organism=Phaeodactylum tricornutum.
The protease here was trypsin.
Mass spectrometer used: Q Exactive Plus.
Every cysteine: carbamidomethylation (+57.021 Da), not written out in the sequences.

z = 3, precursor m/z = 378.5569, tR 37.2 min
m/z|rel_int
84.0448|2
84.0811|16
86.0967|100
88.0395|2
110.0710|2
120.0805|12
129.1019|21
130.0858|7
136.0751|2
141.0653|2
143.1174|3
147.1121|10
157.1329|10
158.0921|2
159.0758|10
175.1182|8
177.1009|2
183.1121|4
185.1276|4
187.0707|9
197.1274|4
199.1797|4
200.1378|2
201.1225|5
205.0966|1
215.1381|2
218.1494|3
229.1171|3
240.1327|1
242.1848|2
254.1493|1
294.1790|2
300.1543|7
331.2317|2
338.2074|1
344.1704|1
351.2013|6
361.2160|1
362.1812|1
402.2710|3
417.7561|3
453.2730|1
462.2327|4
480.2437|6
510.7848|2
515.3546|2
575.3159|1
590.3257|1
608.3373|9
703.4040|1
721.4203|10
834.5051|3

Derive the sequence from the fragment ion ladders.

The precursor is at m/z 378.5569, its charge is 3+, and its neutral mass is 1132.649 Da.

Here is the y series, read from the C-terminus and starting from water plus a proton (19.018):
y1 147.1121: +128.0943 = K
y2 294.1790: +147.0669 = F
y3 351.2013: +57.0223 = G
y4 480.2437: +129.0424 = E
y5 608.3373: +128.0936 = K
y6 721.4203: +113.0830 = L/I
y7 834.5051: +113.0848 = L/I
Last y ion to MH+: 299.15 = a gap that fits L/I + W (order open)

From the N-terminus, the b series, with one proton (1.007) as its origin:
b2 229.1171: +228.1098 = a gap that fits D + L/I, or E + V, or M + P (order open)
b3 300.1543: +71.0372 = A

From these steps alone: {228.1098}ALLKEGFK. L stands for leucine or isoleucine, which have the same mass.

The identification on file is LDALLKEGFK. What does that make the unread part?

228.1098 Da is LD, whose residues add up to 228.111.
Peptide mass: 1132.649 Da (calculated).

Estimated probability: 99%
Peaks accounted for: immonium E-H2O = 84.0448, immonium K-NH3 = 84.0811, immonium L/I = 86.0967, immonium D = 88.0395, immonium F = 120.0805, y1-H2O = 129.1019, y1-NH3 = 130.0858, y1 = 147.1121, int(AL-CO) = 157.1329, int(DA-CO) = 159.0758, int(GF-CO) = 177.1009, int(AL) = 185.1276, int(DA) = 187.0707, a2 = 201.1225, int(GF) = 205.0966, b2 = 229.1171, int(LK) = 242.1848, y2 = 294.1790, b3 = 300.1543, y3 = 351.2013, y6++ = 361.2160, y7++ = 417.7561, y8++ = 453.2730, y4-H2O = 462.2327, y4 = 480.2437, y9++ = 510.7848, y5-H2O = 590.3257, y5 = 608.3373, y6-H2O = 703.4040, y6 = 721.4203, y7 = 834.5051